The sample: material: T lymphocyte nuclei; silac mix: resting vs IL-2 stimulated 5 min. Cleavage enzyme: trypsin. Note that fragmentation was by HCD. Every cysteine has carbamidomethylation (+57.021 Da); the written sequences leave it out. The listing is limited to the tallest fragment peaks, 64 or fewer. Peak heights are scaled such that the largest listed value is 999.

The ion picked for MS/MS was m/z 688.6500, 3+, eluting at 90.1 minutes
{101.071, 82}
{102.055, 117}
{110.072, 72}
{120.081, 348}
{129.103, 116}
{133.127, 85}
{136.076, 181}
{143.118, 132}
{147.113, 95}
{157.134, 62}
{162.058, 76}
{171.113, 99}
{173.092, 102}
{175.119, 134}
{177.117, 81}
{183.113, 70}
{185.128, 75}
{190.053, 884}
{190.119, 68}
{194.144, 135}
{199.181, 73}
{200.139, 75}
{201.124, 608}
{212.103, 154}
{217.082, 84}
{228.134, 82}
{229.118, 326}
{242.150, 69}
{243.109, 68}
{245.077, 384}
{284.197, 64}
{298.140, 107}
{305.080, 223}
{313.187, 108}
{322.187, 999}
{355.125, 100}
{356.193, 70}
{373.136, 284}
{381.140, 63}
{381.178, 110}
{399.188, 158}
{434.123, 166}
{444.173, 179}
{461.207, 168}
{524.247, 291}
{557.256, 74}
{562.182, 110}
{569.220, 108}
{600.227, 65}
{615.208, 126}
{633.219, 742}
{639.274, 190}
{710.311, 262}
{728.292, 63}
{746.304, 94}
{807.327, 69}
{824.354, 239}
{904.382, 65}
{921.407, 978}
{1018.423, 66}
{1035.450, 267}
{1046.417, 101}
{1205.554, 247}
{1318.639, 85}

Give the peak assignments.
175.12 = y(1), 322.19 = y(2), 524.25 = y(4), 639.27 = y(5), 710.31 = y(6), 824.35 = y(7), 921.41 = y(8), 461.21 = y(8)^2, 1035.45 = y(9), 1205.55 = y(11), 1318.64 = y(12), 190.05 = b(1), 305.08 = b(2), 434.12 = b(3), 562.18 = b(4), 633.22 = b(5), 746.30 = b(6), 807.33 = y(7)-NH3, 904.38 = y(8)-NH3, 1018.42 = y(9)-NH3, 569.22 = b(5)-CH4SO, 615.21 = b(5)-H2O, 728.29 = b(6)-H2O, 162.06 = a(1), 143.12 = int. LG-CO, 157.13 = int. AL-CO, 171.11 = int. LG, 185.13 = int. AL, 200.14 = int. LN-CO, 212.10 = int. NP, 217.08 = int. DE-CO, 228.13 = int. LN, 245.08 = int. DE, 284.20 = int. LLG, 313.19 = int. QAL, 355.13 = int. DEQ-H2O, 373.14 = int. DEQ, 444.17 = int. DEQA, 600.23 = int. PNADSD, 101.07 = imm(Q), 102.06 = imm(E), 120.08 = imm(F)

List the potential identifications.
[Acetyl]-M[Oxidation]DEQALLGLNPNADSDFR 99%

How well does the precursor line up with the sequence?
That is an error of +0.8 ppm, since the calculated m/z is 688.6495.

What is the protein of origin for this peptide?
Exportin-T (XPOT, O43592), residues 1 to 18.

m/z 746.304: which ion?
You are looking at b(6) at m/z 746.304, which corresponds to the first 6 residues (MDEQAL), charge 1+.

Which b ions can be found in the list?
b1, b2, b3, b4, b5 and b6.